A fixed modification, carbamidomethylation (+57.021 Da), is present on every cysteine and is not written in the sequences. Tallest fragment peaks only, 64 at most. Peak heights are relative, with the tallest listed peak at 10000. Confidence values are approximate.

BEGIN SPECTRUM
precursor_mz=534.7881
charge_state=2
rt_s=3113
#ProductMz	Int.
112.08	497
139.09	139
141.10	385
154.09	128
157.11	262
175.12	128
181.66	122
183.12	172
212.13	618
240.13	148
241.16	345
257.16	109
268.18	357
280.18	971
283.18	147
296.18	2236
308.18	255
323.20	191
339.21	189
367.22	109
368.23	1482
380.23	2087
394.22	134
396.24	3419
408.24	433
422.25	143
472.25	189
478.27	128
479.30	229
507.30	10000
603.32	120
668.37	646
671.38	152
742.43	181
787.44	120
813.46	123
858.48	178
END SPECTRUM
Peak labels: 175.12 -> y1, 472.25 -> y4, 668.37 -> y6, 157.11 -> y1-18
Plausible peptides:
  EGTLPVPAER	0.90
Mods: none; Monoisotopic mass: 1067.5611 Da; Mass error: +0.5 ppm; Intensity explained: 4%; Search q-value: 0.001; Source protein: Possible resolvase (Rv0921, I6WZS4)

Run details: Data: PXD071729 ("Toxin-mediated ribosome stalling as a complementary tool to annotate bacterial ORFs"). Biological source: Mycobacterium tuberculosis H37Rv. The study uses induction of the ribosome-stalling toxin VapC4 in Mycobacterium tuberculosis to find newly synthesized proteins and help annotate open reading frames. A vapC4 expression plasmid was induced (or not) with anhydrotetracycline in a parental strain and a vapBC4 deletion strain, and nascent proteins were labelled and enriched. The protease here was trypsin. The mass spectrometer was Orbitrap Eclipse.